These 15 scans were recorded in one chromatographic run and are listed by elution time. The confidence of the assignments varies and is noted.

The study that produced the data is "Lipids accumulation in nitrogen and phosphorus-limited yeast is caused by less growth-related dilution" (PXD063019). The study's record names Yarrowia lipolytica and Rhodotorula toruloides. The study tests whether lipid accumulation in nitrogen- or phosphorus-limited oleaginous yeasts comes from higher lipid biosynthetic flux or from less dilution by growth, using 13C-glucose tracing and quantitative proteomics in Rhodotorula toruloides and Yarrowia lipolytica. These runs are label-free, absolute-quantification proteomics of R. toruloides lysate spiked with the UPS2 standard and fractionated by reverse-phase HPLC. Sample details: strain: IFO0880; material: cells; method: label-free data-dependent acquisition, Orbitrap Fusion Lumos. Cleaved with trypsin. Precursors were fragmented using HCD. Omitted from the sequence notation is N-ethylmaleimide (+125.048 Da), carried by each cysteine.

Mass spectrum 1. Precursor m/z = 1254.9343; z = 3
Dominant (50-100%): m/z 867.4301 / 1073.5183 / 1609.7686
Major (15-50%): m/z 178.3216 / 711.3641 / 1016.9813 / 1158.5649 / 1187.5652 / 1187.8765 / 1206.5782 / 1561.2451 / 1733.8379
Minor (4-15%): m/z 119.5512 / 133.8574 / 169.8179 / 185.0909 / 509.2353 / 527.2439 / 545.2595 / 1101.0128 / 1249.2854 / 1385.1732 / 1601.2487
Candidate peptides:
* TTSGPTPPPSAASQAPNPASPDPSQPAAEPHRETQTGK: 0.60
Measured neutral mass: 3761.781 Da
Marked peaks: 1609.77 y32²⁺ | 867.43 y16²⁺ | 1206.58 y23²⁺ | 1561.25 y31²⁺ | 1158.56 y35³⁺ | 711.36 y13²⁺ | 1187.57 y36³⁺ | 1016.98 y19²⁺ | 1733.84 y16 | 545.26 b6 | 527.24 b6-H2O | 1101.01 y21²⁺ | 1249.29 p-NH3³⁺ | 1601.25 y32-NH3²⁺ | 185.09 b2-H2O | 1385.17 y27²⁺

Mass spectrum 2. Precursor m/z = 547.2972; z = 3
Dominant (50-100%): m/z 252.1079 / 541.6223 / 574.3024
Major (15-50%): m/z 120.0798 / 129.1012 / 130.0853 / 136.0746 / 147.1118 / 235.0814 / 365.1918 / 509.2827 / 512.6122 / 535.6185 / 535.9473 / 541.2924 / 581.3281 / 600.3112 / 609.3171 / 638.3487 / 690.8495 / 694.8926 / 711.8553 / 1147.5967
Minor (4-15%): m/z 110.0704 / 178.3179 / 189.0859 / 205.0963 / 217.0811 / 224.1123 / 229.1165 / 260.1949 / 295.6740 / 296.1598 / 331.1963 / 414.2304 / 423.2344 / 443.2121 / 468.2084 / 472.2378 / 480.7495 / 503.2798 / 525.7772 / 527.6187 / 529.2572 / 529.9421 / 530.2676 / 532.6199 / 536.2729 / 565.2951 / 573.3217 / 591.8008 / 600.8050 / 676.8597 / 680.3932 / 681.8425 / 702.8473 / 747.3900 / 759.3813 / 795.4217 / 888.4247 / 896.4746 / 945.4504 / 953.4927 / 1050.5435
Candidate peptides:
* NHIKPPGTDVGTYLK: 0.99
Theoretical neutral mass: 1638.8730 Da | Precursor mass error: -1.9 ppm | Measured neutral mass: 1638.870 Da
Marked peaks: 574.30 y11²⁺ | 541.62 p-NH3³⁺ | 252.11 b2 | 509.28 y14³⁺ | 541.29 p-H2O³⁺ | 235.08 b2-NH3 | 147.11 y1 | 129.10 y1-H2O | 600.31 b12-H2O²⁺ | 609.32 b12²⁺ | 581.33 y5 | 694.89 y13²⁺ | 638.35 y12²⁺ | 365.19 b3 | 136.07 immonium Y | 1147.60 y11 | 690.85 b13²⁺ | 130.09 y1-NH3 | 795.42 y7 | 680.39 y6 | 480.75 b9²⁺ | 953.49 y9 | 1050.54 y10 | 260.19 y2 | 110.07 immonium H | 565.30 y11-H2O²⁺ | 681.84 b13-H2O²⁺ | 295.67 b5²⁺ | 224.11 a2 | 189.09 internal TD-CO | 525.78 y10²⁺ | 747.39 b14²⁺ | 600.81 b12-NH3²⁺ | 423.23 b8²⁺ | 468.21 internal PPGTD | 896.47 y8 | 414.23 b8-H2O²⁺ | 217.08 internal TD | 472.24 b9-NH3²⁺

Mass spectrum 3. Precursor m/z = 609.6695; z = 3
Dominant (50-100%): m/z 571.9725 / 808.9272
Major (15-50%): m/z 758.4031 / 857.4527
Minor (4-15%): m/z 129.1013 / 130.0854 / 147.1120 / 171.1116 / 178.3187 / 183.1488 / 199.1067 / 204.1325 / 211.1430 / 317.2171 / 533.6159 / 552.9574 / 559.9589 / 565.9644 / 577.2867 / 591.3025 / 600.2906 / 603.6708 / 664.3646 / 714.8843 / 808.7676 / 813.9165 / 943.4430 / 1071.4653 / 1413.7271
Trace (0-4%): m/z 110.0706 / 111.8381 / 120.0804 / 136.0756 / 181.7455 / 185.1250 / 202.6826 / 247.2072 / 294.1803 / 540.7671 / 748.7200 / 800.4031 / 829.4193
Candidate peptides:
* LPTSTTNSPRPSSIALGK: 0.90
Theoretical neutral mass: 1825.9898 Da | Precursor mass error: -1.7 ppm | Measured neutral mass: 1825.987 Da
Marked peaks: 571.97 y17³⁺ | 808.93 y16²⁺ | 758.40 y15²⁺ | 857.45 y17²⁺ | 714.88 y14²⁺ | 204.13 y2 | 171.11 internal LG | 183.15 a2 | 317.22 y3 | 129.10 y1-H2O | 147.11 y1 | 664.36 y13²⁺ | 211.14 b2 | 130.09 y1-NH3 | 199.11 internal PT | 294.18 b3-H2O | 185.13 internal IA

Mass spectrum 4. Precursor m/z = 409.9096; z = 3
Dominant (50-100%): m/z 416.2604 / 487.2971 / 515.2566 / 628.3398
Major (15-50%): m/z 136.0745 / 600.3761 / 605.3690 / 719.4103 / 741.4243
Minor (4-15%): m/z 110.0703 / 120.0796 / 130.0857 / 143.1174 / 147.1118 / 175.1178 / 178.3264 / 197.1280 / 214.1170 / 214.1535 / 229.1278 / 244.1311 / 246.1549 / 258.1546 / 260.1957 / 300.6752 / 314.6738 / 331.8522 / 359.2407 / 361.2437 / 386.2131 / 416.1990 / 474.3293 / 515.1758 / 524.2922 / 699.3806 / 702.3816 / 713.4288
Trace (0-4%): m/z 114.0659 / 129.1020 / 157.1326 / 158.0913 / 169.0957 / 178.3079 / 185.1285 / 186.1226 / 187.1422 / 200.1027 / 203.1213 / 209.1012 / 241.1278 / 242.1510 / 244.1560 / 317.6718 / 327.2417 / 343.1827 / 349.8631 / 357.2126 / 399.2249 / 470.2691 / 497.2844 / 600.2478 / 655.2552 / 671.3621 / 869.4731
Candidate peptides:
* TRQELLAGLAR: 0.99
Theoretical neutral mass: 1226.7095 Da | Precursor mass error: -2.1 ppm | Measured neutral mass: 1226.707 Da
Marked peaks: 487.30 y5 | 628.34 b5 | 416.26 y4 | 515.26 b4 | 600.38 y6 | 741.42 b6 | 175.12 y1 | 229.13 y2-NH3 | 246.15 y2 | 359.24 y3 | 713.43 a6 | 314.67 b5²⁺ | 386.21 b3 | 258.15 b2 | 185.13 internal LA | 244.16 y5²⁺ | 869.47 b8 | 470.27 y5-NH3 | 242.15 internal LAG | 157.13 internal LA-CO | 241.13 b2-NH3 | 158.09 y1-NH3

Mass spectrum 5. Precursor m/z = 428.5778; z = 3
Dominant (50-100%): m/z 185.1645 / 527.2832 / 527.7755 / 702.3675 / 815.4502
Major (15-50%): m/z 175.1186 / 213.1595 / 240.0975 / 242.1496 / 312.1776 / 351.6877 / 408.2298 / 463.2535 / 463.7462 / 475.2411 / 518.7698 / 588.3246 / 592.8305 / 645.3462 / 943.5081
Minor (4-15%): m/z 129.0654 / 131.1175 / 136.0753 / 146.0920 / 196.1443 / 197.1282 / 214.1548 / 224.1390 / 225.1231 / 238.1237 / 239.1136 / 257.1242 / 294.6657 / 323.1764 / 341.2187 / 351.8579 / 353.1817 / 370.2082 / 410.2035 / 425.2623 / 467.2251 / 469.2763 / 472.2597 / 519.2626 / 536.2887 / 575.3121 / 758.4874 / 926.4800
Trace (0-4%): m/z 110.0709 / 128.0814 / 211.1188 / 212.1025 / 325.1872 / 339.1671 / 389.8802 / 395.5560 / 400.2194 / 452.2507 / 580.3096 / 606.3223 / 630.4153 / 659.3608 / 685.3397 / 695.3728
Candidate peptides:
* VLQQLGGLYHR: 0.99
Theoretical neutral mass: 1282.7146 Da | Precursor mass error: -2.4 ppm | Measured neutral mass: 1282.712 Da
Marked peaks: 702.37 y6 | 527.78 y9-NH3²⁺ | 185.16 a2 | 815.45 y7 | 475.24 y3 | 463.75 y8-NH3²⁺ | 351.69 y6²⁺ | 943.51 y8 | 312.18 y2 | 645.35 y5 | 175.12 y1 | 408.23 y7²⁺ | 213.16 b2 | 242.15 internal LQ | 592.83 y10²⁺ | 588.32 y4 | 257.12 internal QQ | 136.08 immonium Y | 536.29 y9²⁺ | 370.21 internal LQQ | 472.26 y8²⁺ | 323.18 y5²⁺ | 214.15 internal LQ-CO | 341.22 b3 | 238.12 y3²⁺ | 294.67 y4²⁺ | 469.28 b4 | 926.48 y8-NH3 | 395.56 y10³⁺ | 685.34 y6-NH3 | 110.07 immonium H | 452.25 b4-NH3

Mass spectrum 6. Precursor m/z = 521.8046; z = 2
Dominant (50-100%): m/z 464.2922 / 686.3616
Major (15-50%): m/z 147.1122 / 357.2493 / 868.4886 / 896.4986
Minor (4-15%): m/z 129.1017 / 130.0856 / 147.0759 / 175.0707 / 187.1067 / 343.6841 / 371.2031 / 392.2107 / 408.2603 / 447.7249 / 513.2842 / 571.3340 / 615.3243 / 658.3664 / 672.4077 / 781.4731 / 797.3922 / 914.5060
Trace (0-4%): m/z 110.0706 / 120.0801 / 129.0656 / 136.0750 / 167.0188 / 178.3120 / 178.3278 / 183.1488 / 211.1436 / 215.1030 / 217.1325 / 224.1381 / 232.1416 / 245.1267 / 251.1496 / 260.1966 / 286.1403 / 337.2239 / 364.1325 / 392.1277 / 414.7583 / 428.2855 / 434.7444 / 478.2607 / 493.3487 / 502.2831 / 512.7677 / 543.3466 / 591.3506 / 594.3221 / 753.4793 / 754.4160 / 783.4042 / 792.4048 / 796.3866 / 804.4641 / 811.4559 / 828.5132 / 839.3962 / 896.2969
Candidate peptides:
* DVRPFAPLK: 0.99
Theoretical neutral mass: 1041.5971 Da | Precursor mass error: -2.4 ppm | Taxon: Rhodotorula toruloides | Measured neutral mass: 1041.595 Da
Marked peaks: 464.29 y8²⁺ | 686.36 b6 | 896.50 b8 | 147.11 y1 | 357.25 y3 | 129.10 y1-H2O | 130.09 y1-NH3 | 392.21 b7²⁺ | 672.41 y6 | 658.37 a6 | 371.20 b3 | 615.32 b5 | 343.68 b6²⁺ | 187.11 a2 | 183.15 internal PL-CO | 211.14 internal PL | 414.76 y7²⁺ | 428.29 y4 | 120.08 immonium F | 260.20 y2 | 217.13 internal PF-CO | 215.10 b2 | 828.51 y7 | 245.13 internal PF

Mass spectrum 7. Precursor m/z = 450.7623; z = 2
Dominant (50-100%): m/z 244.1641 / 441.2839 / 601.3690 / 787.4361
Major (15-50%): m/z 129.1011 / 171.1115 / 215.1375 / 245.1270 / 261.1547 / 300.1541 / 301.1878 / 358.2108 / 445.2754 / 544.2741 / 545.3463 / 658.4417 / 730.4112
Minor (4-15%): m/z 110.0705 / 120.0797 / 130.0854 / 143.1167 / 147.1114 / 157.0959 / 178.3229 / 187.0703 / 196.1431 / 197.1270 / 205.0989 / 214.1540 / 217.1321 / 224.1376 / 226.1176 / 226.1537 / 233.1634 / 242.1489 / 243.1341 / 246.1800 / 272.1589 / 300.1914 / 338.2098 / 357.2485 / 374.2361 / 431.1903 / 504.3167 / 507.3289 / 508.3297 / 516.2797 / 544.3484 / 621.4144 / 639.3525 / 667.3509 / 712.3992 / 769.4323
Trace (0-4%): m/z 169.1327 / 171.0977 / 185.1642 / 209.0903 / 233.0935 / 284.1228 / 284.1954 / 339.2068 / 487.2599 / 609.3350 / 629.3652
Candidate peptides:
* LGEPFIPK: 0.99
Theoretical neutral mass: 899.5117 Da | Precursor mass error: -1.8 ppm | Measured neutral mass: 899.510 Da
Marked peaks: 244.16 y2 | 787.44 y7 | 601.37 y5 | 171.11 b2 | 544.27 b5 | 245.13 internal PF | 301.19 y5²⁺ | 300.15 b3 | 358.21 internal PFI | 129.10 y1-H2O | 730.41 y6 | 143.12 a2 | 147.11 y1 | 357.25 y3 | 226.15 y2-H2O | 187.07 internal GE | 431.19 internal GEPF | 712.40 y6-H2O | 516.28 a5 | 120.08 immonium F | 217.13 internal PF-CO | 272.16 a3 | 639.35 b6-H2O | 130.09 y1-NH3 | 504.32 y4 | 284.12 internal GEP

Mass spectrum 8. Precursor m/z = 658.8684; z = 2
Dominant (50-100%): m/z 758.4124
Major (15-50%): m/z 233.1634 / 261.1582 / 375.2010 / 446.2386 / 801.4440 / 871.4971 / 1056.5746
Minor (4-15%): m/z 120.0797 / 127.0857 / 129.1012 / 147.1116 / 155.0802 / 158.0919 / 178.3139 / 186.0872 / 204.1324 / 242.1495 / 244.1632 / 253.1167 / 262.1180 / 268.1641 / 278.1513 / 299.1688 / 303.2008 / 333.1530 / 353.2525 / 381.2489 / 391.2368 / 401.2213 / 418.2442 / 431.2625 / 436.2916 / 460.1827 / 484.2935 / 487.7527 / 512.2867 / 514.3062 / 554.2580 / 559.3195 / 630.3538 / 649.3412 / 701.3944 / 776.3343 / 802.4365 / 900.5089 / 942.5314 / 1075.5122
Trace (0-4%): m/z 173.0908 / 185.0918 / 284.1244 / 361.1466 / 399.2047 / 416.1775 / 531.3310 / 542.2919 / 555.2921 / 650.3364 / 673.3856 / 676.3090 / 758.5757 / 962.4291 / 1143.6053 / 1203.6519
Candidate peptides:
* LFNAIGAAQGAVGK: 0.99
Theoretical neutral mass: 1315.7248 Da | Precursor mass error: -2.0 ppm | Measured neutral mass: 1315.722 Da
Marked peaks: 758.41 b8 | 871.50 y10 | 446.24 b4 | 1056.57 y12 | 375.20 b3 | 233.16 a2 | 261.16 b2 | 942.53 y11 | 299.17 internal NAI | 630.35 y7 | 701.39 y8 | 120.08 immonium F | 559.32 b5 | 333.15 internal FNA | 204.13 y2 | 147.11 y1 | 431.26 y5 | 242.15 internal AIG | 418.24 a4 | 129.10 y1-H2O | 158.09 internal NA-CO | 186.09 internal NA | 262.12 internal FN | 303.20 y3 | 542.29 b5-NH3 | 1203.65 y13

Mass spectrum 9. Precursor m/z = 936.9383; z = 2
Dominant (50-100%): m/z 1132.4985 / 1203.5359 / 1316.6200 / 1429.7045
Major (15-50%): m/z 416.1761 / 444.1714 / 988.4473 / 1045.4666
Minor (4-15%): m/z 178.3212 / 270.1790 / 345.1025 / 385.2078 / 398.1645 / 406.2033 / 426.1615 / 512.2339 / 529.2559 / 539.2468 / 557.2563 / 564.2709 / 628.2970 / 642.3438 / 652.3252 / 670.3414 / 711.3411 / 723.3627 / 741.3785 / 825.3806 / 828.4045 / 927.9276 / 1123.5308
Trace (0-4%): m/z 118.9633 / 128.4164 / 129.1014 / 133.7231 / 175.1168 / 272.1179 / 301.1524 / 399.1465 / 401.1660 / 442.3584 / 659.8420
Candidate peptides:
* IAVDRDASFCPHAMSK: 0.90
Theoretical neutral mass: 1871.8658 Da | Precursor mass error: -2.0 ppm | Measured neutral mass: 1871.862 Da
Marked peaks: 1203.54 b10 | 1132.50 y9 | 1045.47 y8 | 670.34 b6 | 927.93 p-H2O²⁺ | 652.33 y6-H2O | 723.36 b7-H2O | 741.38 b7 | 828.40 b8 | 406.20 b8-NH3²⁺ | 129.10 y1-H2O

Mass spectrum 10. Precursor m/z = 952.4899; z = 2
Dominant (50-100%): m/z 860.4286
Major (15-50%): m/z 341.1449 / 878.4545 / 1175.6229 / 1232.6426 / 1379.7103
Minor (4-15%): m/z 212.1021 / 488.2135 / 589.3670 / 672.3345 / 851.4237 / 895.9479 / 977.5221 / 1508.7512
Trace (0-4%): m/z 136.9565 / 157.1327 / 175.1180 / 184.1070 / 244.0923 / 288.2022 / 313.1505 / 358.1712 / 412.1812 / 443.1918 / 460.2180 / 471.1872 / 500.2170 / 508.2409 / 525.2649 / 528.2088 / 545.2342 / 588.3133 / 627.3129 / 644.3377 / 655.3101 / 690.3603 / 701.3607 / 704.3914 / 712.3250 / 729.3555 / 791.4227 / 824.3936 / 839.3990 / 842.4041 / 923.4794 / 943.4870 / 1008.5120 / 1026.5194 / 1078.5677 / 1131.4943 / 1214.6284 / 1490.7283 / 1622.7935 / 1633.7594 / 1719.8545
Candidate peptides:
* LAPNEFGPTVSSDSTLLR: 0.99
Theoretical neutral mass: 1902.9687 Da | Precursor mass error: -1.8 ppm | Measured neutral mass: 1902.965 Da
Marked peaks: 860.43 y16²⁺ | 1232.64 y12 | 1175.62 y11 | 1379.71 y13 | 878.45 y8 | 341.14 internal PNE | 212.10 internal PN | 488.21 internal PNEF | 851.42 y16-H2O²⁺ | 895.95 y17²⁺ | 1508.75 y14 | 589.37 y5 | 977.52 y9 | 672.33 b6 | 545.23 internal PNEFG | 791.42 y7 | 1622.79 y15 | 175.12 y1 | 525.26 b5 | 1719.85 y16 | 729.36 b7 | 644.34 a6 | 1078.57 y10 | 412.18 internal APNE | 1026.52 b10 | 655.31 b6-NH3 | 704.39 y6 | 943.49 p-H2O²⁺ | 1214.63 y12-H2O | 508.24 b5-NH3 | 288.20 y2 | 184.11 internal PN-CO | 701.36 a7 | 690.36 y13²⁺ | 588.31 y11²⁺ | 157.13 a2 | 712.33 b7-NH3 | 1008.51 b10-H2O | 244.09 internal NE

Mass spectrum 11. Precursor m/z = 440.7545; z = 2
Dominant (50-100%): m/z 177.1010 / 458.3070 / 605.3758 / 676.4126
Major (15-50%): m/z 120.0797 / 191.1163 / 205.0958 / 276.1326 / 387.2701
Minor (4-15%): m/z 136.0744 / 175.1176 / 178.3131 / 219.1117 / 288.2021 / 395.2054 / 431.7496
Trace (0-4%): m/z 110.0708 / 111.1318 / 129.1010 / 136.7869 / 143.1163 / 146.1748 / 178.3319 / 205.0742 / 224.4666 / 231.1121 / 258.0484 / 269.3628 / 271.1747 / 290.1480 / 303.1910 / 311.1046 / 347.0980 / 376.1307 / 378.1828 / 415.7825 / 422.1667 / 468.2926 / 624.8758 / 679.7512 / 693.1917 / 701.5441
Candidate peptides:
* GFAFAVLR: 0.99
Theoretical neutral mass: 879.4967 Da | Precursor mass error: -2.5 ppm | Measured neutral mass: 879.494 Da
Marked peaks: 177.10 a2 | 676.41 y6 | 605.38 y5 | 458.31 y4 | 205.10 b2 | 120.08 immonium F | 276.13 b3 | 191.12 internal FA-CO | 387.27 y3 | 175.12 y1 | 431.75 p-H2O²⁺ | 219.11 internal FA | 288.20 y2 | 271.17 y2-NH3 | 290.15 internal AFA | 303.19 y5²⁺

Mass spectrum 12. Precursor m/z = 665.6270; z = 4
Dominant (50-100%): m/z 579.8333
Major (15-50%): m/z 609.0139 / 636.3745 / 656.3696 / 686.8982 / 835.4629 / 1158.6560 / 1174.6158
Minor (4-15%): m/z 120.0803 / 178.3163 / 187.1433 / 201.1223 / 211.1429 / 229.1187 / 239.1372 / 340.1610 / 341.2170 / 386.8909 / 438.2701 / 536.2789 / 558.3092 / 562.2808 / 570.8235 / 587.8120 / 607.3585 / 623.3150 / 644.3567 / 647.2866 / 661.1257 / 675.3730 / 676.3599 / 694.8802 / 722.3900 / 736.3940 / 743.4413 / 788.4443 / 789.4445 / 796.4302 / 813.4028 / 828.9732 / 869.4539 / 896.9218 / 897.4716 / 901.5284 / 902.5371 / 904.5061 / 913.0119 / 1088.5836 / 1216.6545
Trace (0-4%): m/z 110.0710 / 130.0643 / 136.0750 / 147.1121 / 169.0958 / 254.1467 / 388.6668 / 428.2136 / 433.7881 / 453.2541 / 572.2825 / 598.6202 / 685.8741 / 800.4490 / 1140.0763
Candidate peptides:
* LDISGHLVPAGNLTLPATRPPTPPPK: 0.99
Theoretical neutral mass: 2658.4857 Da | Precursor mass error: -2.6 ppm | Measured neutral mass: 2658.479 Da
Marked peaks: 579.83 y11²⁺ | 835.46 b8 | 686.90 y13²⁺ | 609.01 y18³⁺ | 636.37 y6 | 1174.62 b12 | 1158.66 y11 | 913.01 y18²⁺ | 386.89 y11³⁺ | 736.39 b7 | 587.81 b12²⁺ | 828.97 y16²⁺ | 340.16 internal PAGN | 438.27 y4 | 229.12 b2 | 644.36 b13²⁺ | 341.22 y3 | 904.51 y18-NH3²⁺ | 211.14 internal LP | 694.88 b14²⁺ | 201.12 a2 | 675.37 b20³⁺ | 661.13 p-H2O⁴⁺ | 570.82 y11-H2O²⁺ | 743.44 y14²⁺ | 623.32 b6 | 110.07 immonium H | 685.87 b14-H2O²⁺ | 147.11 y1 | 169.10 internal PA

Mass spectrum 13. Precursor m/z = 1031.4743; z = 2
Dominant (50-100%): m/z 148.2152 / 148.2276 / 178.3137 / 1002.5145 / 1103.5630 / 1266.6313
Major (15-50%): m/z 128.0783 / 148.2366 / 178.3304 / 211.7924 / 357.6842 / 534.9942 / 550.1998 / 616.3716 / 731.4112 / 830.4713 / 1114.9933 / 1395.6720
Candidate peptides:
* VSFDM(ox)AEYTGDVDGLGTLR: 0.90
Theoretical neutral mass: 2060.9361 Da | Precursor mass error: -1.0 ppm | Measured neutral mass: 2060.934 Da
Marked peaks: 1266.63 y12 | 1103.56 y11 | 1002.51 y10 | 616.37 y6 | 1395.67 y13 | 830.47 y8 | 731.41 y7

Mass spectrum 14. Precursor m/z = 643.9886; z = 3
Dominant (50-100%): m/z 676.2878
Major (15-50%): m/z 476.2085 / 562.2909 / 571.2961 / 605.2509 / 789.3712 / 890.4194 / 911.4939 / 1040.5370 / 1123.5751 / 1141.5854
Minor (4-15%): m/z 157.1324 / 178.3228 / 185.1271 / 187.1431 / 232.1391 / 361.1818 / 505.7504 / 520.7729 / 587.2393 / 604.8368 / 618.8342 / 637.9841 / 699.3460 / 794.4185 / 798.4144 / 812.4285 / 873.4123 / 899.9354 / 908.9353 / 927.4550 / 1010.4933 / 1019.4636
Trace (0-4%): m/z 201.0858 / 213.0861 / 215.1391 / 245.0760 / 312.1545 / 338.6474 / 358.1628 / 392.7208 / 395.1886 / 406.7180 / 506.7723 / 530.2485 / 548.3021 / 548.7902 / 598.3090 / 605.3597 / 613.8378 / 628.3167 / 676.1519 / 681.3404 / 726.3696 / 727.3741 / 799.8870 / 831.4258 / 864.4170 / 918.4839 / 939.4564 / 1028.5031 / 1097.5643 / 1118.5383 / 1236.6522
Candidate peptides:
* IAEFHTLVETLAEDEGR: 0.99
Theoretical neutral mass: 1928.9480 Da | Precursor mass error: -2.1 ppm | Measured neutral mass: 1928.944 Da
Marked peaks: 676.29 y6 | 605.25 y5 | 1123.58 b10-H2O | 476.21 y4 | 1141.59 b10 | 789.37 y7 | 1040.54 b9 | 562.29 b10-H2O²⁺ | 911.49 b8 | 890.42 y8 | 571.30 b10²⁺ | 812.43 b7 | 361.18 y3 | 185.13 b2 | 1019.46 y9 | 908.94 y16²⁺ | 520.77 b9²⁺ | 232.14 y2 | 637.98 p-H2O³⁺ | 699.35 b6 | 157.13 a2 | 187.14 internal TL-CO | 618.83 b11-H2O²⁺ | 794.42 b7-H2O | 873.41 y15²⁺ | 899.94 y16-H2O²⁺ | 587.24 y5-H2O | 201.09 internal AE | 406.72 b7²⁺ | 338.65 y6²⁺ | 1236.65 b11-H2O | 681.34 b6-H2O | 864.42 y15-H2O²⁺ | 245.08 internal ED | 395.19 y7²⁺ | 215.14 internal TL | 1118.54 y10 | 799.89 y14-H2O²⁺

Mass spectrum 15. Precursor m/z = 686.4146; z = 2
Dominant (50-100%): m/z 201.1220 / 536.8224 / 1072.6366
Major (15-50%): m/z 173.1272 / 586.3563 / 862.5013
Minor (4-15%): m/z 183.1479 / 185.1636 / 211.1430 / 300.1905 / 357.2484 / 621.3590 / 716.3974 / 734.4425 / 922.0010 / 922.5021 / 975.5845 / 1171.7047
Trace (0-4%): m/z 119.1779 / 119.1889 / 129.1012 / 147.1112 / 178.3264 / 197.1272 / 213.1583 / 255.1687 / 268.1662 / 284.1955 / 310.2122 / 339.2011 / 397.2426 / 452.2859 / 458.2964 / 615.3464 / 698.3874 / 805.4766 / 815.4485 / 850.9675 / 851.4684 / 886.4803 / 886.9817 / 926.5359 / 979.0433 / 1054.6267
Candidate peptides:
* TVVPIGALYTPLK: 0.99
Theoretical neutral mass: 1370.8173 Da | Precursor mass error: -2.0 ppm | Measured neutral mass: 1370.815 Da
Marked peaks: 1072.64 y10 | 536.82 y10²⁺ | 201.12 b2 | 862.50 y8 | 173.13 a2 | 586.36 y11²⁺ | 1171.70 y11 | 183.15 internal PI-CO | 300.19 b3 | 975.58 y9 | 357.25 y3 | 211.14 internal PI | 734.44 y6 | 621.36 y5 | 458.30 y4 | 805.48 y7 | 339.20 internal PIGA | 1054.63 y10-H2O | 147.11 y1 | 197.13 internal VP | 452.29 internal PIGAL | 615.35 internal PIGALY | 129.10 y1-H2O | 397.24 b4 | 310.21 internal VPI | 268.17 internal PIG